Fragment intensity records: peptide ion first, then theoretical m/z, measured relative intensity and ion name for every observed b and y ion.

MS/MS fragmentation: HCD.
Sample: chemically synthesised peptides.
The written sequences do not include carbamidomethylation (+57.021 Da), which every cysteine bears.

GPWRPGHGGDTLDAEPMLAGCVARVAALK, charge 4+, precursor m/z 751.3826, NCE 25
728.910 <100> y14++; 773.855 <73> b15++; 886.463 <51> y17++; 673.815 <44> b13++;
709.334 <44> b14++; 509.236 <39> b10++; 616.302 <35> b12++; 147.113 <30> y1;
559.760 <30> b11++; 828.950 <27> y16++; 993.529 <24> y19++; 497.262 <19> b4;
793.431 <18> y15++; 155.081 <17> b2; 788.395 <16> b7; 394.701 <16> b7++;
680.384 <15> y13++; 836.090 <15> y25+++; 943.005 <15> y18++; 486.276 <14> y14+++;
915.111 <14> b27+++; 891.432 <11> b26+++; 260.197 <11> y2; 1108.064 <10> y22++;
651.336 <9> b6; 423.212 <9> b8++; 822.382 <9> b16++; 614.863 <7> y12++;
1176.594 <7> y23++; 326.172 <6> b6++

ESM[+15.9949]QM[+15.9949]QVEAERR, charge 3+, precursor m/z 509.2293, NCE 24
581.785 <100> y9++; 517.756 <68> y8++; 444.238 <45> y7++; 330.675 <22> y5++;
655.303 <21> y10++; 380.209 <20> y6++; 266.154 <11> y4++; 166.114 <8> y2++;
698.819 <7> y11++; 217.082 <3> b2; 364.117 <2> b3; 531.300 <1> y4;
331.220 <1> y2; 175.119 <1> y1; 230.635 <1> y3++

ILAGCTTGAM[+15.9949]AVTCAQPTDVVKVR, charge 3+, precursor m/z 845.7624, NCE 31
913.547 <100> y8; 227.175 <48> b2; 1373.721 <35> y12; 845.419 <21> b9;
600.419 <19> y5; 457.277 <18> y8++; 1041.605 <18> y9; 1112.642 <18> y10;
845.934 <17> y15++; 1155.056 <15> y22++; 1272.673 <14> y11; 402.282 <13> y3;
175.119 <12> y1; 501.351 <9> y4; 1119.537 <8> y21++; 274.187 <8> y2;
1472.789 <8> y13; 909.964 <8> y17++; 1063.491 <8> b11; 298.213 <8> b3;
1011.011 <7> y19++; 715.446 <6> y6; 816.494 <6> y7; 1543.826 <5> y14;
992.454 <5> b10; 960.487 <5> y18++; 687.364 <4> y12++; 881.453 <4> y16++;
772.417 <3> y14++; 1162.559 <3> b12; 355.234 <3> b4; 1131.550 <2> b22++;
556.825 <2> y10++; 774.381 <2> b8; 515.265 <2> b5; 736.898 <2> y13++;
636.840 <2> y11++; 408.751 <1> y7++

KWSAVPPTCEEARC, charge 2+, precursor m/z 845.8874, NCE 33
1119.456 <100> y9; 572.319 <19> b5; 560.232 <17> y9++; 1022.403 <9> y8;
1376.593 <9> y12; 315.182 <7> b2; 179.048 <7> y1; 1218.524 <7> y10;
406.187 <7> y3; 473.251 <6> b4; 1289.561 <4> y11; 535.229 <3> y4;
402.214 <3> b3; 511.705 <2> y8++; 925.350 <2> y7; 824.303 <2> y6;
1562.673 <2> y13; 669.372 <1> b6; 664.272 <1> y5; 756.867 <1> b13++

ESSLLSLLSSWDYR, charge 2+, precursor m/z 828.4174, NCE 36
338.182 <100> y2; 1126.553 <88> y9; 926.437 <51> y7; 813.353 <48> y6;
1239.637 <34> y10; 1039.521 <25> y8; 175.119 <18> y1; 726.321 <17> y5;
304.114 <15> b3; 453.209 <7> y3; 639.289 <6> y4; 217.082 <5> b2;
417.198 <3> b4

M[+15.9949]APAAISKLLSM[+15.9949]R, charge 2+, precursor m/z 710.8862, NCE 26
601.850 <100> y11++; 1202.693 <14> y11; 219.080 <13> b2; 850.482 <12> y7;
458.207 <8> b5; 963.566 <7> y8; 571.291 <6> b6; 635.354 <5> y5;
387.170 <4> b4; 1034.603 <4> y9; 409.186 <4> y3; 522.270 <4> y4;
637.368 <4> y12++; 175.119 <3> y1; 763.449 <3> y6; 1105.640 <2> y10;
517.805 <2> y9++; 1012.586 <1> b10; 316.133 <1> b3; 658.323 <1> b7;
322.154 <1> y2; 553.324 <1> y10++; 1273.730 <1> y12

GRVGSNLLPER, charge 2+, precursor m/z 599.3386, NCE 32
175.119 <100> y1; 797.463 <68> b8; 1023.558 <55> b10; 401.214 <50> y3;
885.479 <33> y8; 984.547 <31> y9; 684.379 <23> b7; 214.130 <21> b2;
514.298 <18> y4; 571.295 <12> b6; 627.382 <11> y5; 828.457 <9> y7;
741.425 <8> y6; 342.693 <4> b7++; 512.283 <4> b10++; 492.777 <3> y9++;
570.828 <3> y10++; 313.198 <3> b3; 304.162 <1> y2; 894.516 <1> b9

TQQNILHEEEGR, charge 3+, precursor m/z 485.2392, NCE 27
612.802 <100> y10++; 230.114 <48> b2; 548.773 <41> y9++; 756.327 <29> y6;
435.209 <26> y7++; 619.268 <25> y5; 378.667 <22> y6++; 869.411 <15> y7;
232.140 <12> y2; 490.226 <11> y4; 491.751 <11> y8++; 676.831 <9> y11++;
361.183 <6> y3; 585.299 <4> b5; 982.495 <3> y8; 358.172 <3> b3;
472.215 <3> b4; 175.119 <1> y1; 418.225 <1> b7++; 1096.538 <1> y9;
698.383 <1> b6; 482.746 <1> b8++; 547.267 <1> b9++

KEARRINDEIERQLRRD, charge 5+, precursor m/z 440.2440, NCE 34
405.558 <100> y9+++; 362.544 <73> y8+++; 492.273 <48> b8++; 281.835 <27> y6+++;
134.045 <22> y1; 556.794 <16> b9++; 443.901 <9> y10+++; 519.609 <9> y12+++;
481.915 <7> y11+++; 422.249 <7> y6++; 321.196 <6> b5++; 344.198 <5> y5++;
486.770 <5> y7++; 543.312 <5> y8++; 504.274 <4> b12+++; 434.759 <4> b7++;
677.857 <3> b11++; 290.146 <3> y2; 258.145 <3> b2; 324.849 <3> y7+++;
280.169 <3> y4++; 409.226 <2> b10+++; 607.834 <2> y9++; 371.532 <2> b9+++;
377.738 <2> b6++; 328.518 <1> b8+++; 290.175 <1> b7+++

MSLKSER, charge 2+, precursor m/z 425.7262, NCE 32
719.405 <100> y6; 519.289 <90> y4; 175.119 <88> y1; 391.194 <75> y3;
360.206 <72> y6++; 632.373 <55> y5; 219.080 <27> b2; 316.690 <27> y5++;
260.148 <15> y4++; 304.162 <6> y2

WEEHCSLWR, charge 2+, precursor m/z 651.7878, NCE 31
721.345 <100> y5; 175.119 <92> y1; 987.447 <92> y7; 858.404 <82> y6;
429.706 <61> y6++; 561.314 <51> y4; 1116.489 <46> y8; 494.227 <43> y7++;
316.129 <38> b2; 558.748 <30> y8++; 361.198 <30> y2

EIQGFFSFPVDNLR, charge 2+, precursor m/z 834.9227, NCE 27
713.394 <100> y6; 1094.563 <62> y9; 947.495 <53> y8; 1298.653 <34> y11;
860.462 <29> y7; 1241.631 <13> y10; 402.246 <12> y3; 371.193 <11> b3;
428.214 <11> b4; 575.282 <10> b5; 713.859 <10> y12++; 517.273 <8> y4;
243.134 <6> b2; 1426.711 <5> y12; 722.351 <4> b6; 175.119 <4> y1;
616.341 <3> y5; 288.203 <3> y2; 809.383 <2> b7; 956.451 <2> b8;
430.735 <1> y7++; 621.319 <1> y10++; 547.785 <1> y9++; 770.401 <1> y13++;
1494.726 <1> b13; 1152.572 <1> b10